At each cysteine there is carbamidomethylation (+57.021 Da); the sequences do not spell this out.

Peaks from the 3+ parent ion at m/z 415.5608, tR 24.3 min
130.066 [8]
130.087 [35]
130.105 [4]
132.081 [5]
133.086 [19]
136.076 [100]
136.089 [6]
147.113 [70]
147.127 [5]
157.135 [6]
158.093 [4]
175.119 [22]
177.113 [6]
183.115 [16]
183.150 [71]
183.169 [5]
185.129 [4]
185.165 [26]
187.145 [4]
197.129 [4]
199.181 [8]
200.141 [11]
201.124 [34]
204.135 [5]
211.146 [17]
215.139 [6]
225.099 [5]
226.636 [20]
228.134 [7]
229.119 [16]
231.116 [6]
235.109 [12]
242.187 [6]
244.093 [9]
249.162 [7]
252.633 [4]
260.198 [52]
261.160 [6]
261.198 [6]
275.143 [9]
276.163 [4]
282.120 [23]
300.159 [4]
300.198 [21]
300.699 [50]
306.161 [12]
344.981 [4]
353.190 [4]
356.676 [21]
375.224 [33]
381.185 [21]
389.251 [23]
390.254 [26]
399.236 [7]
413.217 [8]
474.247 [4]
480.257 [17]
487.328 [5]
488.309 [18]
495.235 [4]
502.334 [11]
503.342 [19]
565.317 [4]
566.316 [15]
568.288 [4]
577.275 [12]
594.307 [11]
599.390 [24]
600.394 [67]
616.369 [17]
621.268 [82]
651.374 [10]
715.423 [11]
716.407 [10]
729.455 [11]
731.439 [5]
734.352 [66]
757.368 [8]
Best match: GSHVVNYIDIK
Conf.: 0.99
Chemical formula: C56H89N15O17 | Bonds covered: 8 of 10 | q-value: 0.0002 | Precursor neutral mass: 1243.661 Da | Order not shown by the fragments: G1-H3
Identified fragments: 130.087 is y1-NH3, 136.076 is immonium Y, 147.113 is y1, 242.187 is y2-H2O, 260.198 is y2, 282.120 is b3, 375.224 is y3, 381.185 is b4, 480.257 is b5, 488.309 is y4, 577.275 is b6-NH3, 594.307 is b6, 651.374 is y5, 757.368 is b7

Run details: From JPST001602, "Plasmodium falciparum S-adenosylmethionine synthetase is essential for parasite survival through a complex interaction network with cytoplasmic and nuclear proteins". The protease here was trypsin. The data were collected using HCD fragmentation.